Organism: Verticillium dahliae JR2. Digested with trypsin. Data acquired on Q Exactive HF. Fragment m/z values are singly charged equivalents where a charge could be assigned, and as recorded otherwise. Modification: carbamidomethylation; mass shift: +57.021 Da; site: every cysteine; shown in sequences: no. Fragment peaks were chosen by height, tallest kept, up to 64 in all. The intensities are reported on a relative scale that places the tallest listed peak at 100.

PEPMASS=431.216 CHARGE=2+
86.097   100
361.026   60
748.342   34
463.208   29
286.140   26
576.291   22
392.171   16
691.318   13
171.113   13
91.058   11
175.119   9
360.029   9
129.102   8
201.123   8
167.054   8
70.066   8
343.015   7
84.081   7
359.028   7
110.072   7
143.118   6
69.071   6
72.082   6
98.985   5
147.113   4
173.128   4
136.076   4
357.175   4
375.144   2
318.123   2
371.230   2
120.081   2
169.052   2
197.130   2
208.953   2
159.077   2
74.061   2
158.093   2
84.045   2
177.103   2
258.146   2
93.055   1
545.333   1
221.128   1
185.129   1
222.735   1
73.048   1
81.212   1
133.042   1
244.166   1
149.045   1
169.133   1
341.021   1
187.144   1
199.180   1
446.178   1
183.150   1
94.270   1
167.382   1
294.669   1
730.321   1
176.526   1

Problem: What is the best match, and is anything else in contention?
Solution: IGDLAGCR, 99%

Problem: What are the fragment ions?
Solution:
175.119	y1 +R
392.171	y3 +GC
463.208	y4 +A
576.291	y5 +L
691.318	y6 +D
748.342	y7 +G
171.113	b2 +IG
286.140	b3 +D
158.093	y1-NH3
318.123	y2-NH3
375.144	y3-NH3
446.178	y4-NH3
143.118	a2
258.146	a3
185.129	LA internal
357.175	GDLA internal
86.097	immonium L/I
133.042	immonium C(cam)

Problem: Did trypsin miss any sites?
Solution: None.